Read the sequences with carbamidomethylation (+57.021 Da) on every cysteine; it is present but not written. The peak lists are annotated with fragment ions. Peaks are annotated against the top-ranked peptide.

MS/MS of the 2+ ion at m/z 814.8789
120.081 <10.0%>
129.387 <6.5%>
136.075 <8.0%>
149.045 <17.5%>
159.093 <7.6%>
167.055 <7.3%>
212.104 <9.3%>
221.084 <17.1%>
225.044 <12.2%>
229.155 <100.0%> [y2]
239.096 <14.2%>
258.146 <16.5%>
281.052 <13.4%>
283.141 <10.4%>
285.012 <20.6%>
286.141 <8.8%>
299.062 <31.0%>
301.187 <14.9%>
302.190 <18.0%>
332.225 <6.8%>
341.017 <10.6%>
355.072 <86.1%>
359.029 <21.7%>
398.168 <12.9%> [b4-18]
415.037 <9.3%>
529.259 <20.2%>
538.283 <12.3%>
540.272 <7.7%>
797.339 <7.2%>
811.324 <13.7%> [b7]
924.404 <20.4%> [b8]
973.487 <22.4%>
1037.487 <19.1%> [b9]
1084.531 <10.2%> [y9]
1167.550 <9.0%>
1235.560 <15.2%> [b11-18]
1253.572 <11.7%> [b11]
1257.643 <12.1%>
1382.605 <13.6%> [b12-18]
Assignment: ETGQEHELIESM(+15.99)PL
Estimated probability: 0.90
Mods: oxidation on M12; Formula: C68H109N17O27S; Calculated mass: 1627.7400 Da; Precursor mass error: +2.0 ppm; Explained intensity: 32%; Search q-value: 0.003; Organism: Danio rerio; Observed mass: 1627.743 Da; Order not shown by the fragments: E1-E5, H6-E7, E10-S11, P13-L14

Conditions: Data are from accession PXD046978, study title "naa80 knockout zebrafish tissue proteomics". The biological material was derived from Danio rerio. Conditions of this sample: material: gut; genotype: wild type. The protease used was trypsin. Acquisition details: instrument Orbitrap Exploris 480, fragmentation HCD.